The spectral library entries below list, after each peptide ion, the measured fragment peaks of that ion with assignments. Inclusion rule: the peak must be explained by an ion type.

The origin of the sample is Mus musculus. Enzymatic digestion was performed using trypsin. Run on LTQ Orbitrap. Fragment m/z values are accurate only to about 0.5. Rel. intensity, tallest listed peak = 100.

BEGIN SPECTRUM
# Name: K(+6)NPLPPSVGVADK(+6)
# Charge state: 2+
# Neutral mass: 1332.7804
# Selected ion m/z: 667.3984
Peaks
232.18 = 5 b(2)-NH3
438.14 = 7 y(4)
442.26 = 11 b(4)-NH3
443.23 = 3 b(4)-NH3 iso1
459.35 = 8 b(4)
460.31 = 2 b(4) iso1
495.23 = 4 y(5)
600.09 = 12 y(12) 2+
723.30 = 3 b(7)-NH3
778.37 = 5 y(8)
839.29 = 2 b(8)
875.36 = 100 y(9)
876.41 = 43 y(9) iso1
1085.36 = 54 y(11)
1086.35 = 45 y(11) iso1
1199.48 = 11 y(12)
1200.47 = 10 y(12) iso1
END SPECTRUM
Confidence: 99%

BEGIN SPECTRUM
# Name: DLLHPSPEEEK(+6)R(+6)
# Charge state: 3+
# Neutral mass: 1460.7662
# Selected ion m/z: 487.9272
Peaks
181.20 = 6 y(1)
201.15 = 25 a(2)
229.13 = 18 b(2)
315.35 = 15 y(2)
342.28 = 3 b(3)
374.46 = 17 y(9) 3+
400.22 = 26 y(6) 2+
443.66 = 11 y(7) 2+ or y(11)-H2O 3+
444.42 = 8 y(3)
449.86 = 32 y(11) 3+
479.42 = 22 b(4)
480.40 = 3 b(4) iso1
492.27 = 25 y(8) 2+
551.85 = 37 y(9)-H2O 2+
560.98 = 100 y(9) 2+
573.45 = 12 y(4)
617.30 = 39 y(10) 2+
663.41 = 5 b(6)
702.37 = 4 y(5)
799.50 = 17 y(6)
800.54 = 4 y(6) iso1
886.50 = 7 y(7)
889.46 = 5 b(8)
890.54 = 3 b(8) iso1
983.58 = 21 y(8)
984.58 = 5 y(8) iso1
1018.47 = 4 b(9)
1147.58 = 3 b(10)
END SPECTRUM
Confidence: 99%